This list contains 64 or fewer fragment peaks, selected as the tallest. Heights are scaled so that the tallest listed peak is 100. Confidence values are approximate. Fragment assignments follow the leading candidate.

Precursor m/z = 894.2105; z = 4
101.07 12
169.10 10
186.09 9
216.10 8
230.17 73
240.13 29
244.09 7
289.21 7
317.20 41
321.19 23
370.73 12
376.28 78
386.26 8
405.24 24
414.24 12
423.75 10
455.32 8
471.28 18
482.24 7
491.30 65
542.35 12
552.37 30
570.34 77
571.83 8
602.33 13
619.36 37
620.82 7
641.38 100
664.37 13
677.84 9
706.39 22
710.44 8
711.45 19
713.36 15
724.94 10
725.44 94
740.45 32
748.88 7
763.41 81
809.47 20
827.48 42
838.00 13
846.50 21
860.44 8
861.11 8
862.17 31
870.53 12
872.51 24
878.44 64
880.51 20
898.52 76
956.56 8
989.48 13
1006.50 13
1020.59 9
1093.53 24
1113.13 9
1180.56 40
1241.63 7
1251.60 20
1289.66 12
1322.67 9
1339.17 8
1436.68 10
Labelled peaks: y1 +K[TMT6plex] = 376.28, y2 +D = 491.30, y3 +Q = 619.36, y4 +S = 706.39, y5 +G = 763.41, y6 +D = 878.44, y7 +Q = 1006.50, y8 +S = 1093.53, y9 +S = 1180.56, y10 +A = 1251.60, y12 +NA = 1436.68, b1 +[TMT6plex]-S = 317.20, b3 +PG = 471.28, b4 +V = 570.34, b5 +A = 641.38, b6 +V = 740.45, b7 +S = 827.48, b8 +A = 898.52, b11++ +PPK[TMT6plex] = 725.44, b13++ +PQ = 838.00, y3-NH3 = 602.33, y7-NH3 = 989.48, y21-H3PO4++ = 1289.66, b7-H2O = 809.47, b8-H2O = 880.51, b14-H3PO4++ = 872.51, b16-H3PO4++ = 956.56, b17-H3PO4++ = 1020.59, b19-H3PO4++ = 1113.13, a1 = 289.21, a2 = 386.26, a4 = 542.35, a8 = 870.53, int. AP = 169.10, int. NA = 186.09, int. SQ = 216.10, int. QD = 244.09, int. PK[TMT6plex] = 455.32, int. PAQNA = 482.24, int. PPK[TMT6plex] = 552.37, immonium Q = 101.07, intact tag = 230.17
Interpretation: [TMT6plex]-SPGVAVSAPPK[TMT6plex]PQS[Phospho]PAQNAASSQDGSQDK[TMT6plex]
P(correct): 0.99
Mods: a TMT 6/10/11-plex tag on the N-terminus, a TMT 6/10/11-plex tag on K11, phosphorylation on S14 and a TMT 6/10/11-plex tag on K29
Molecular formula: C140[13C]12H249N39[15N]3O54P
Calculated monoisotopic mass: 3572.8081 Da
Precursor mass error: +1.4 ppm
Matched intensity: 81%
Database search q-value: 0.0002
Protein match: E1A-binding protein p400 (Ep400, A0A0G2JU09)
Position in protein: 741-769
Organism: Rattus norvegicus
Observed mass: 3572.813 Da

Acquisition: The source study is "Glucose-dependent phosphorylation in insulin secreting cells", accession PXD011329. The sample comes from Rattus norvegicus. Conditions of this sample: strain: INS-1E; material: cell lysate; medium: Krebs-Ringer bicarbonate HEPES buffer; extract: TiO2 phosphopeptide-enriched; multiplexed conditions: high glucose 16.7 mM and low glucose 2.5 mM at 5, 30 and 60 min. The digesting enzyme was trypsin. Instrument for these spectra: LTQ Orbitrap Elite.